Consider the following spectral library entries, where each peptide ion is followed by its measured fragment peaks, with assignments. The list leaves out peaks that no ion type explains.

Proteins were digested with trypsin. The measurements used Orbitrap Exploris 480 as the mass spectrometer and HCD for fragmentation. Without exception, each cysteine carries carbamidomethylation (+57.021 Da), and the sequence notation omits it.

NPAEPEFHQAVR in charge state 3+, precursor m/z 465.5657
  m=492.256 h=100 y(8)^2
  m=547.772 h=44 y(9)-H2O^2
  m=473.283 h=30 y(4)
  m=427.551 h=26 y(11)^3
  m=110.071 h=25 imm(H)
  m=175.119 h=20 y(1)
  m=610.342 h=18 y(5)
  m=379.209 h=16 y(6)^2
  m=305.674 h=16 y(5)^2
  m=345.224 h=15 y(3)
  m=757.410 h=14 y(6)
  m=983.505 h=13 y(8)
  m=120.081 h=13 imm(F)
  m=227.102 h=10 internal EP
  m=212.103 h=10 b(2)
  m=173.092 h=9 internal AE-CO
  m=169.097 h=8 internal PA
  m=184.108 h=8 a(2)
  m=195.076 h=8 b(2)-NH3
  m=266.113 h=8 b(3)-NH3
  m=141.102 h=8 internal PA-CO
  m=201.087 h=8 internal AE
  m=298.140 h=7 internal PAE
  m=443.730 h=7 y(7)^2
  m=886.452 h=7 y(7)
  m=102.055 h=6 imm(E)
P(correct): 0.99

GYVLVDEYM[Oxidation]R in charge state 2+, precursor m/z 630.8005
  m=221.092 h=100 b(2)
  m=320.160 h=89 b(3)
  m=828.356 h=84 y(6)
  m=193.097 h=75 a(2)
  m=729.288 h=74 y(5)
  m=941.440 h=67 y(7)
  m=877.441 h=60 y(7)-CH4SO
  m=764.357 h=57 y(6)-CH4SO
  m=665.289 h=46 y(5)-CH4SO
  m=185.165 h=32 internal VL-CO
  m=213.160 h=21 internal VL
  m=614.261 h=20 y(4)
  m=136.076 h=20 imm(Y)
  m=433.245 h=16 b(4)
  m=1040.507 h=15 y(8)
  m=976.510 h=13 y(8)-CH4SO
  m=550.262 h=12 y(4)-CH4SO
  m=175.119 h=12 y(1)
  m=485.218 h=9 y(3)
  m=405.249 h=6 a(4)
  m=421.220 h=5 y(3)-CH4SO
  m=711.273 h=3 y(5)-H2O
  m=322.154 h=3 y(2)
  m=810.344 h=3 y(6)-H2O
  m=263.139 h=3 internal YV
P(correct): 0.99